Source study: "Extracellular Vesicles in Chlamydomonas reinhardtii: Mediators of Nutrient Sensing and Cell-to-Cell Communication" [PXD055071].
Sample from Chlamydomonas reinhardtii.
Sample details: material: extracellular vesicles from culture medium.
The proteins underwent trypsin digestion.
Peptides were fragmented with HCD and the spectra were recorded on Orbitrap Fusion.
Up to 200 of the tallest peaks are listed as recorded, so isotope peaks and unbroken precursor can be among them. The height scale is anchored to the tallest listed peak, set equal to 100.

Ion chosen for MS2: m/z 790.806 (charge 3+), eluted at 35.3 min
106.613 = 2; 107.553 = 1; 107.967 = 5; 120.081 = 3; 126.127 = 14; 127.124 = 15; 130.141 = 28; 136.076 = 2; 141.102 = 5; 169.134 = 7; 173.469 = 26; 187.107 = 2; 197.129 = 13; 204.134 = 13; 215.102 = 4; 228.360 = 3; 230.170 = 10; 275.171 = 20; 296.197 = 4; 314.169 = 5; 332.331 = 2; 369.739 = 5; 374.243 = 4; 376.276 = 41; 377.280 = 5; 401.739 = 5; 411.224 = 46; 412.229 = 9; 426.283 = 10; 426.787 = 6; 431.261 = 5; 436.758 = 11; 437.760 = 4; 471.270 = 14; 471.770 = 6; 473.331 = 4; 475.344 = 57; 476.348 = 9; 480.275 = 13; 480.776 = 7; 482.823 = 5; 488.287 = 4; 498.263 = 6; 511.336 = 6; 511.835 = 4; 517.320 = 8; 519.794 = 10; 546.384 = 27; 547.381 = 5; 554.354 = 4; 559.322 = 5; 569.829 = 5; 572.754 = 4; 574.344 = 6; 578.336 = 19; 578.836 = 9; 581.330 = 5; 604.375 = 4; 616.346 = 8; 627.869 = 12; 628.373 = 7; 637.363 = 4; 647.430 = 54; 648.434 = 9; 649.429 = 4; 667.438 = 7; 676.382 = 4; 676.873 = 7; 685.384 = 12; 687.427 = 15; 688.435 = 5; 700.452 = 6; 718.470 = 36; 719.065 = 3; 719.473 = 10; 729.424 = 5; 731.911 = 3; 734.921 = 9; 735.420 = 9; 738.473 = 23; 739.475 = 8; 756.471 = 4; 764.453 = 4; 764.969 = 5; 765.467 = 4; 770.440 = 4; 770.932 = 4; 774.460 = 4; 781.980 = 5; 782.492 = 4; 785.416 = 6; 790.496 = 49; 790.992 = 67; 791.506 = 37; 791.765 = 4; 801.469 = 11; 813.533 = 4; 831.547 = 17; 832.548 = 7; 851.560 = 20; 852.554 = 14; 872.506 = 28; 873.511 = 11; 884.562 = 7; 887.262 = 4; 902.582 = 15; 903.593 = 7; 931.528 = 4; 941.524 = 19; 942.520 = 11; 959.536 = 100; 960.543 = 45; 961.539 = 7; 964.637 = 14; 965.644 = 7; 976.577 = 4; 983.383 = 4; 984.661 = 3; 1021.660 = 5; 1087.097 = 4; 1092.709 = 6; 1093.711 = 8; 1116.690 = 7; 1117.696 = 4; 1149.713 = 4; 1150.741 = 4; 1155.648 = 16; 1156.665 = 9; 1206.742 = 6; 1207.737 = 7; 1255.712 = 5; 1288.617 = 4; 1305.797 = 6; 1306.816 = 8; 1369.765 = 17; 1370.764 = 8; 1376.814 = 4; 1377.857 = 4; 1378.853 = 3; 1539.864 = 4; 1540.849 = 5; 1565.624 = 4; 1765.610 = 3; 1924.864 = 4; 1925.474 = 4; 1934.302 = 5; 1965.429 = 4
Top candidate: [TMT6plex]-STVGLNASPVVDVALATAVK[TMT6plex]
Assignment confidence: near certain
Modifications: a TMT 6/10/11-plex tag on the N-terminus and a TMT 6/10/11-plex tag on K20
Monoisotopic mass: 2369.3936 Da
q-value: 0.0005
From protein: Uncharacterized protein (CHLRE_01g013700v5, A8HPF4)
Protein positions: 126-145
Measured neutral mass: 2369.396 Da
Residues the ladder does not order: S1-V3, P9-V10
Peak labels: 959.54 b8, 475.34 y2, 647.43 y4, 411.22 PVVD internal, 960.54 b8 13C, 376.28 y1, 718.47 y5, 130.14 tag reporter, 872.51 b7, 546.38 y3, 941.52 b8-H2O, 831.55 y6, 1369.77 b12, 1155.65 b10, 902.58 y7, 127.12 tag reporter, 687.43 b5, 126.13 tag reporter, 197.13 PV internal, 942.52 b8-H2O 13C, 801.47 b6, 873.51 b7 13C, 719.47 y5 13C, 230.17 whole tag, 412.23 PVVD internal 13C, 476.35 y2 13C, 648.43 y4 13C, 517.32 b3, 1370.76 b12 13C, 1116.69 y9, 169.13 PV-CO internal, 961.54 b8 13C2, 832.55 y6 13C, 903.59 y7 13C, 574.34 b4, 700.45 y5-H2O, 688.44 b5 13C, 377.28 y1 13C, 581.33 PVVDVA internal, 314.17 VVD internal, 296.20 PVV internal, 1539.86 b14, 1117.70 y9 13C, 813.53 y6-H2O, 215.10 VD internal, 187.11 VD-CO internal